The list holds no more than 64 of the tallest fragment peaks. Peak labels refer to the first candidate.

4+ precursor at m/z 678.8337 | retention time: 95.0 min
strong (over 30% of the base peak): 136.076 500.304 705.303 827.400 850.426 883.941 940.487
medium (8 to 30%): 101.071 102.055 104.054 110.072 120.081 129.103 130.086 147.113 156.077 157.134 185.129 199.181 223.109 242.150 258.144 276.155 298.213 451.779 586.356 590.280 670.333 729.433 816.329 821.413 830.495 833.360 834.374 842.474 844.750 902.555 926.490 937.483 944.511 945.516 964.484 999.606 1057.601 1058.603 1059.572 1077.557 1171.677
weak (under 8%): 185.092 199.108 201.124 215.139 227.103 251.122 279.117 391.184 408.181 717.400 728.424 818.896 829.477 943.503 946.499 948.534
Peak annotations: {"b14++": 827.400, "b15++": 883.941, "Imm-Y": 136.076, "y22+++": 850.426, "y6": 705.303, "b16++": 940.487, "y21+++": 821.413, "y1": 147.113, "y7": 833.360, "y7-NH3": 816.329, "y1-H2O": 129.103, "Imm-Q": 101.071, "y5": 590.280, "y2": 276.155, "a2": 223.109, "y2-H2O": 258.144, "y1-NH3": 130.086, "int LQ": 242.150, "y16++": 937.483, "Imm-E": 102.055, "int TI": 215.139, "y4-H2O++": 251.122, "y7-H2O++": 408.181, "b14-NH3++": 818.896, "int TV": 201.124, "y3": 391.184}
Likeliest peptide: YSCDRTITVTRLEDLLQDAQDEK - 99%
Chemical formula: C113H186N32O43S | Calculated mass: 2711.3072 Da | Precursor error: -0.6 ppm | Share of listed intensity explained: 55% | Bonds covered: 11 of 22 | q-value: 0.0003 | Protein: Plectin (Plec, Q9QXS1) | Protein's organism: Mus musculus

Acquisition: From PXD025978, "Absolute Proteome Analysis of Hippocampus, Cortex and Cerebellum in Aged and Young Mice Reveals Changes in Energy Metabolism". Sample: Mus musculus. Protease for the digest: trypsin. For these measurements the instrument was Q Exactive HF and fragmentation was done by HCD.